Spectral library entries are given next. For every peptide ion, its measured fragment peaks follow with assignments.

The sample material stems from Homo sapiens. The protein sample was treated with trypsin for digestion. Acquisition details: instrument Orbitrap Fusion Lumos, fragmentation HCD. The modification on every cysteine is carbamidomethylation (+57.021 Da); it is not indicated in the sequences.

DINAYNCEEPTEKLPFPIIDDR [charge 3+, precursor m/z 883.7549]
158.091[4%] <y1-NH3>
161.825[3%]
175.117[6%] <y1>
178.305[6%]
186.086[6%] <int NA>
191.976[3%]
201.122[52%] <a2>
210.175[3%]
229.116[20%] <b2>
240.132[4%]
243.015[4%]
285.075[3%]
287.351[3%]
290.144[14%] <y2>
327.164[5%]
343.159[33%] <b3>
347.487[4%]
364.697[6%] <y6++>
380.333[3%]
414.195[32%] <b4>
419.119[4%] <int CEE>
456.242[14%] <int PTEK>
476.349[4%]
486.757[7%] <y8++>
532.237[4%]
533.161[5%] <int NCEE>
569.326[8%] <int PTEKL>
577.257[5%] <b5>
580.277[4%]
625.196[4%]
728.388[27%] <y6>
770.915[15%] <y13++>
774.287[3%]
830.857[4%] <b14-NH3++>
835.435[9%] <y14++>
875.454[9%] <y7>
899.958[8%] <y15++>
972.507[100%] <y8>
979.969[17%] <y16++>
1036.993[48%] <y17++>
1061.426[4%]
1085.585[13%] <y9>
1118.523[51%] <y18++>
1154.040[32%] <y19++>
1159.031[5%]
1185.644[5%]
1202.059[4%] <y20-H2O++>
1211.062[39%] <y20++>
1213.686[6%] <y10>
1216.550[5%]
1264.541[8%]
1273.091[5%]
1540.825[13%] <y13>
1677.726[6%] <b14>
Est. probability: 99%